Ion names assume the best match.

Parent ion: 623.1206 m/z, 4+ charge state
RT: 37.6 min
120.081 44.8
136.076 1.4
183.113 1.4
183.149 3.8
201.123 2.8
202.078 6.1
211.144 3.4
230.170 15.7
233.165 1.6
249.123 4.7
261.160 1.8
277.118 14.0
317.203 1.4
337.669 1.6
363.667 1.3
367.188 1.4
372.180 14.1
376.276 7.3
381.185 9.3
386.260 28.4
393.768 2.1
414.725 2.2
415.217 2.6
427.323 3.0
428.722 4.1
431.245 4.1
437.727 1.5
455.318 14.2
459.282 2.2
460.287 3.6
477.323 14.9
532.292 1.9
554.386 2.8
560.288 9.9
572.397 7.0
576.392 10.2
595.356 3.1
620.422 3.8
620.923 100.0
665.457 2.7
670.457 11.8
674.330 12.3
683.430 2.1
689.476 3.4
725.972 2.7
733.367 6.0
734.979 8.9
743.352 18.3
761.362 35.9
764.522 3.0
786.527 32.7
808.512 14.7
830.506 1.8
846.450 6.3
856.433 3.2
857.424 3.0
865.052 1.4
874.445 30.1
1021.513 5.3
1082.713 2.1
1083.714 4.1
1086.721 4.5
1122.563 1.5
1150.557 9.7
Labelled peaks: y1 376.276 | y2 477.323 | y3 576.392 | y4 689.476 | y5 786.527 | y5^2 393.768 | y6^2 572.397 | y7^2 620.923 | y8^2 670.457 | y9^2 734.979 | y10^2 808.512 | y11^2 865.052 | b1 317.203 | b2 431.245 | b3 560.288 | b4 674.330 | b5 761.362 | b6 874.445 | b7 1021.513 | b8 1150.557 | y9-18^2 725.972 | b5-18 743.352 | b6-18 856.433 | b6-17 857.424 | a3 532.292 | a5 733.367 | a6 846.450 | a8 1122.563 | internal-SL-18 183.113 | internal-PL-28 183.149 | internal-SL 201.123 | internal-PL 211.144 | internal-LF-28 233.165 | internal-FE-28 249.123 | internal-LF 261.160 | internal-FE 277.118 | internal-PK(+229.16)-28 427.323 | internal-PK(+229.16) 455.318 | internal-VPK(+229.16) 554.386 | internal-PK(+229.16)PL 665.457 | internal-EVPK(+229.16) 683.430 | internal-PK(+229.16)PLV 764.522 | immonium F 120.081 | intact tag 230.170
Sequences that fit:
1. (+229.16)-SNENSLFEVPK(+229.16)PLVTK(+229.16) - very high
Mods: a TMT 6/10/11-plex tag on the N-terminus, a TMT 6/10/11-plex tag on K11 and a TMT 6/10/11-plex tag on K16
Chemical formula: C105[13C]12H192N23[15N]3O32
Precursor mass error: +0.9 ppm
Intensity explained: 83%
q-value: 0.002
Precursor neutral mass: 2488.453 Da

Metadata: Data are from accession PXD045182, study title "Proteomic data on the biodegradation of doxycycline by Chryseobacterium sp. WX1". The analysed material came from Chryseobacterium sp. P567. Conditions of this sample: strain: WX1; material: cells; time: 24 h; medium: doxycycline degradation medium. The protease here was trypsin. Instrument used: Orbitrap Exploris 480. Fragmentation used: HCD.